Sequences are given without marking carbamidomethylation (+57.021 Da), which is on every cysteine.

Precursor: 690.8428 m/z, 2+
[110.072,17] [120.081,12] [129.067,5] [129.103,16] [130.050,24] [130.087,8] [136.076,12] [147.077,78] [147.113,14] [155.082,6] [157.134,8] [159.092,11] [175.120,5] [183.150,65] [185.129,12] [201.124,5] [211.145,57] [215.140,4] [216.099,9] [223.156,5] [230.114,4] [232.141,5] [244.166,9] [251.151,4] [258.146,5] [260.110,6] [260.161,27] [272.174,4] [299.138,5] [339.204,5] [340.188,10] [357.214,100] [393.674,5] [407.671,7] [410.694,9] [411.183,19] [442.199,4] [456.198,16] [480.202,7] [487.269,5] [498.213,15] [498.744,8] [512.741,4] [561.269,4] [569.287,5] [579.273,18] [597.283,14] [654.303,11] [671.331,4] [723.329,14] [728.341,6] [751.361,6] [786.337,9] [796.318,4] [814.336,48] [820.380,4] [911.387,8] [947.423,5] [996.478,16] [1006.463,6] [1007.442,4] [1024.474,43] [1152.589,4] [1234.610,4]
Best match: CLHSVGCPLPLQ
Confidence in the match: 99%
Theoretical neutral mass: 1379.6690 Da | Precursor error: +1.5 ppm | Matched intensity: 73% | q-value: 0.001 | Observed mass: 1379.671 Da | Peptide ends: one end was not made by the enzyme
Marked peaks: 110.072 immonium H, 129.067 y1-H2O, 130.050 y1-NH3, 147.077 y1, 183.150 internal PL-CO, 211.145 internal PL, 223.156 internal LH-CO, 251.151 internal LH, 260.161 y2, 339.204 y3-H2O, 340.188 y3-NH3, 357.214 y3, 407.671 b7 2+, 411.183 b3, 456.198 b8 2+, 480.202 b4-H2O, 498.213 b4, 512.741 b9 2+, 561.269 b10 2+, 569.287 a5, 579.273 b5-H2O, 597.283 b5, 654.303 b6, 786.337 a7, 796.318 b7-H2O, 814.336 b7, 911.387 b8, 996.478 a9, 1006.463 b9-H2O, 1024.474 b9, 1234.610 b11

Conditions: Species: Homo sapiens. Protein cleavage by trypsin. Instrument: Q Exactive; fragmentation: HCD.